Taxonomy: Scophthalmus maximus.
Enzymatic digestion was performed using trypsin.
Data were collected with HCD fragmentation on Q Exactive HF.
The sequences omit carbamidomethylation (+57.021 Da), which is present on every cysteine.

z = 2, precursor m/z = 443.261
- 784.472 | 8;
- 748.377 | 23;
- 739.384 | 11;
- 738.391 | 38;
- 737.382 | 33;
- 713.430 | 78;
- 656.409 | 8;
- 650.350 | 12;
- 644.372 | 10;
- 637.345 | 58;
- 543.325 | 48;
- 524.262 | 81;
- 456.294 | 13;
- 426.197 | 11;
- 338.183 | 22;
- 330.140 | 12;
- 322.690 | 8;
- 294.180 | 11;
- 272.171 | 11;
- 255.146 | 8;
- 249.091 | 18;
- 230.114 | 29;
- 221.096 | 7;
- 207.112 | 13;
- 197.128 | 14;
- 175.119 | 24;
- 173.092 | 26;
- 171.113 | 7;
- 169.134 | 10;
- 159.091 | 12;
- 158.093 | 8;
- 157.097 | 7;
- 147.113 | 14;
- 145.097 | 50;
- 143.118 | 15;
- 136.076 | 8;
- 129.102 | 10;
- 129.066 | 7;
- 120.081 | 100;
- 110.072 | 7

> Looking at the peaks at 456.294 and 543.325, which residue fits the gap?
The step is 87.031; serine (S) has residue mass 87.032 and matches it.

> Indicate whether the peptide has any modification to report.
No modification to report.

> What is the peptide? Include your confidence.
{"TAGLSALPR": "confident"}

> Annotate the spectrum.
713.430 [y7]; 145.097 [a2]; 543.325 [y5]; 230.114 [b3]; 173.092 [b2]; 175.119 [y1]; 456.294 [y4]; 272.171 [y2]; 158.093 [y1-NH3]; 656.409 [y6]; 784.472 [y8]; 255.146 [y2-NH3]